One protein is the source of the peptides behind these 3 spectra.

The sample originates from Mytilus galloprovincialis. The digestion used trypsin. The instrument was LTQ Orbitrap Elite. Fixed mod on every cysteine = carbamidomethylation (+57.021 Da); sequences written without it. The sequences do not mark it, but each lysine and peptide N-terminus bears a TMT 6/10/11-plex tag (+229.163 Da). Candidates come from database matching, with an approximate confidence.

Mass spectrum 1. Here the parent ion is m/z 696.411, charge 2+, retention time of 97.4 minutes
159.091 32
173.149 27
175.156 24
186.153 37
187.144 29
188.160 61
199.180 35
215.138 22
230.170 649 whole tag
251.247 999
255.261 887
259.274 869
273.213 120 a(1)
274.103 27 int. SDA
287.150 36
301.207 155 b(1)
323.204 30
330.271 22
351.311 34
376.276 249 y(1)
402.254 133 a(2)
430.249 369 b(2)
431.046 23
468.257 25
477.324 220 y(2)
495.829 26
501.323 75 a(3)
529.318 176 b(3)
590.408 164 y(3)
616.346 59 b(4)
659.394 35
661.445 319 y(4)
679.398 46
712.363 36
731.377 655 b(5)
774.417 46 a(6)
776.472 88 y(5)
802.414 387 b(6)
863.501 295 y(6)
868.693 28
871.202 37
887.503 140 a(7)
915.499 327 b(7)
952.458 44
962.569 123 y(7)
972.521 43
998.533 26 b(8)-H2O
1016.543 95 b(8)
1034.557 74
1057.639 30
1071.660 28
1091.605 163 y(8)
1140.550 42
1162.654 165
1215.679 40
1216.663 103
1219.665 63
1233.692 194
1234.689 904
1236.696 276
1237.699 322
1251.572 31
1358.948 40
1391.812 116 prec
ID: AEVSDALTK [very strong]

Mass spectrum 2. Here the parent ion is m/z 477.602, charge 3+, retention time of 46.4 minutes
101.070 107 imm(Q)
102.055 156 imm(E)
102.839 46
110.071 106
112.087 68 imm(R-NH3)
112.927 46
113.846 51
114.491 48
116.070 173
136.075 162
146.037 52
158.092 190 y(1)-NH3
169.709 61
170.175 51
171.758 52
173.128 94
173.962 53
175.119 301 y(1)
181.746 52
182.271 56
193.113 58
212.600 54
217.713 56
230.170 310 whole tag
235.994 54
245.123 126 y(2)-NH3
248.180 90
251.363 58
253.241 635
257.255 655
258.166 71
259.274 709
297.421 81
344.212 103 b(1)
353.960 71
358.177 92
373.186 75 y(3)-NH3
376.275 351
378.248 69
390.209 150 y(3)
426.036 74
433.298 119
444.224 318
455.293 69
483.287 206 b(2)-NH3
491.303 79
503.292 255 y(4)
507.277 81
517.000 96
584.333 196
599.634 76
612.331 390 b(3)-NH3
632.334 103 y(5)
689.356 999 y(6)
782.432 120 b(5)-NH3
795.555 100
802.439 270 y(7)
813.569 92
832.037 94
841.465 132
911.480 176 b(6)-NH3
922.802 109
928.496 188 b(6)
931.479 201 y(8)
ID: NREIGELQSR [very strong]

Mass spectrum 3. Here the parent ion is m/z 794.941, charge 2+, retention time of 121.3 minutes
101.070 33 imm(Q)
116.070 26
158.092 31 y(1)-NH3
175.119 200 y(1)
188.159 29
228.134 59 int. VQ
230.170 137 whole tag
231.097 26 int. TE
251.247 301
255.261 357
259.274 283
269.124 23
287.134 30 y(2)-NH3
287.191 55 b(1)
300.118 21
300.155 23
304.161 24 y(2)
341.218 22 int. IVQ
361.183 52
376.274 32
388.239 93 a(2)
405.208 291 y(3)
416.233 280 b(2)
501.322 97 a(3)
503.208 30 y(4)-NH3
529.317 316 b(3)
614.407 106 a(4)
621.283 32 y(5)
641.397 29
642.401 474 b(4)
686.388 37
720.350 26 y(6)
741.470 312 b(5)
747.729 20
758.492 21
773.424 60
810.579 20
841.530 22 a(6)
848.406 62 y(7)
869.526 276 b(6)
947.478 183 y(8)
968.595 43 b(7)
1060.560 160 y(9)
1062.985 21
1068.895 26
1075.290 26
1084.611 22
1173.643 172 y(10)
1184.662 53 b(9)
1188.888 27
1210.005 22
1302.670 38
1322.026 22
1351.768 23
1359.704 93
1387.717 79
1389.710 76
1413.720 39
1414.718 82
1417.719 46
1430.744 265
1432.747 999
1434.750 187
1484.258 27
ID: GELIVQVTDTER [very strong]

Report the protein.
Rootletin (MGAL_10B030738, A0A8B6DTX0).